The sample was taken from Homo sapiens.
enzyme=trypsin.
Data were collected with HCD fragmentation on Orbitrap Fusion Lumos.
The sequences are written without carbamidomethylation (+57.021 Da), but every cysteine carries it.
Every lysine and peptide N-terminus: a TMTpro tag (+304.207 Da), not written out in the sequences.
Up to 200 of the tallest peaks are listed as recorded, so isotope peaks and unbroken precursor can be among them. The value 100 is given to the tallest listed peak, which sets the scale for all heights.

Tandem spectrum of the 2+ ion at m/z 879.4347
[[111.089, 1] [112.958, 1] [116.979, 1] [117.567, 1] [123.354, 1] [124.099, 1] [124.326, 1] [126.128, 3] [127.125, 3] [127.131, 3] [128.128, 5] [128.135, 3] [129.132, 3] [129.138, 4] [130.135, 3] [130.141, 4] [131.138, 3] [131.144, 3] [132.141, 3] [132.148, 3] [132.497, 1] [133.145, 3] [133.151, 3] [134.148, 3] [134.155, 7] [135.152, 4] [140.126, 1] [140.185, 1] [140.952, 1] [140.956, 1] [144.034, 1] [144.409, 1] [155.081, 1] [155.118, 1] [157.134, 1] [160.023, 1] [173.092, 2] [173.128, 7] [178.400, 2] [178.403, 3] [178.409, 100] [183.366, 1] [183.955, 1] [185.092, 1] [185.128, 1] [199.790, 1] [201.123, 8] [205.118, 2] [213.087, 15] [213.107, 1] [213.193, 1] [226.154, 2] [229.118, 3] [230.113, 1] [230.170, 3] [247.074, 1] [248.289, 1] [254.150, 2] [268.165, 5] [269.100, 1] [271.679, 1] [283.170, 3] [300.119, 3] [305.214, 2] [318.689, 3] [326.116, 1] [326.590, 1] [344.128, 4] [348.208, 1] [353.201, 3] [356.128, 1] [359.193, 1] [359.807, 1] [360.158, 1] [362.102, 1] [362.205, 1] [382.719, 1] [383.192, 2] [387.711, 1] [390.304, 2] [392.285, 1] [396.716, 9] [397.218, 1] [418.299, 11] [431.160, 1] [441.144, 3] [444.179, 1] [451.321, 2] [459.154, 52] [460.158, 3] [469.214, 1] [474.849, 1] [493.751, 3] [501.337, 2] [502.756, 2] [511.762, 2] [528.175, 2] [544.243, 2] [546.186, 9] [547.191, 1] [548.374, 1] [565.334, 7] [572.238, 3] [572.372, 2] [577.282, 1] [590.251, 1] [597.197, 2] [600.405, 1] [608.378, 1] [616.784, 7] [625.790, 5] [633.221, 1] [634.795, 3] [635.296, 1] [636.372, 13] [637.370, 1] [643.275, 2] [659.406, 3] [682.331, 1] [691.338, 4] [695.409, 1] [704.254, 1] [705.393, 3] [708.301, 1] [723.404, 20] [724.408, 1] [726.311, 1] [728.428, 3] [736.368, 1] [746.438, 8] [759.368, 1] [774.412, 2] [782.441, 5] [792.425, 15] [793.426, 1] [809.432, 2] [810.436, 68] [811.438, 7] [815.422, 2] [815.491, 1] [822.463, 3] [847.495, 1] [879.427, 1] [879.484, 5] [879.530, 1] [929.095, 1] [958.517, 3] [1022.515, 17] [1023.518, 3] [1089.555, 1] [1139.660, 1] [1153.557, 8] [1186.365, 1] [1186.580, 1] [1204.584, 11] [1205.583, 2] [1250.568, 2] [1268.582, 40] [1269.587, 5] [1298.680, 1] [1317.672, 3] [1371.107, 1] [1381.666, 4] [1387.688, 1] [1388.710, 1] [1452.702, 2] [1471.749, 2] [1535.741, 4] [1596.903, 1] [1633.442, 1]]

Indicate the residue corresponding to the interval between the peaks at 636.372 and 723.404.
Difference 87.032, in line with serine (S) (residue mass 87.032).

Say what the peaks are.
y2 +VS: 205.118
b1 +I: 418.299
b2 +M(ox): 565.334
b3 +A: 636.372
b4 +S: 723.404
b5 +S: 810.436
b7 +PD: 1022.515
b8 +M: 1153.557
b9 +D: 1268.582
b10 +L: 1381.666
b11 +A: 1452.702
y4-H2O: 359.193
b2-CH4SO: 501.337
b3-CH4SO: 572.372
b4-CH4SO: 659.406
b4-H2O: 705.393
b5-CH4SO: 746.438
b5-H2O: 792.425
b7-CH4SO: 958.517
b8-CH4SO: 1089.555
b9-CH4SO: 1204.584
b9-H2O: 1250.568
b10-CH4SO: 1317.672
b11-CH4SO: 1388.710
b12-H2O: 1535.741
a1: 390.304
a3: 608.378
a4: 695.409
a5: 782.441
internal-SPD: 300.119
internal-PDM: 344.128
internal-MDL: 360.158
internal-DMD: 362.102
internal-SPDM: 431.160
internal-PDMD: 459.154
internal-PDMDL: 572.238
internal-PDMDLA: 643.275
cleaved tag: 305.214
reporter ion: 126.128
reporter ion: 127.125
reporter ion: 127.131
reporter ion: 128.128
reporter ion: 128.135
reporter ion: 129.132
reporter ion: 129.138
reporter ion: 130.135
reporter ion: 130.141
reporter ion: 131.138
reporter ion: 131.144
reporter ion: 132.141
reporter ion: 132.148
reporter ion: 133.145
reporter ion: 133.151
reporter ion: 134.148
reporter ion: 134.155
reporter ion: 135.152
internal-PDMD 13C: 460.158
b3 13C: 637.370
b4 13C: 724.408
b5-H2O 13C: 793.426
b5 13C: 811.438
b7 13C: 1023.518
b9-CH4SO 13C: 1205.583
b9 13C: 1269.587

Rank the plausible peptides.
IM(ox)ASSPDMDLATVS [99%]

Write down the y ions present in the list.
y2.

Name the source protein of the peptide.
Pyrroline-5-carboxylate reductase 1, mitochondrial (PYCR1, P32322), residues 30 to 43.

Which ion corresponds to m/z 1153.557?
At m/z 1153.557 the ion is b8, which denotes the first 8 residues (IMASSPDM), charge 1+.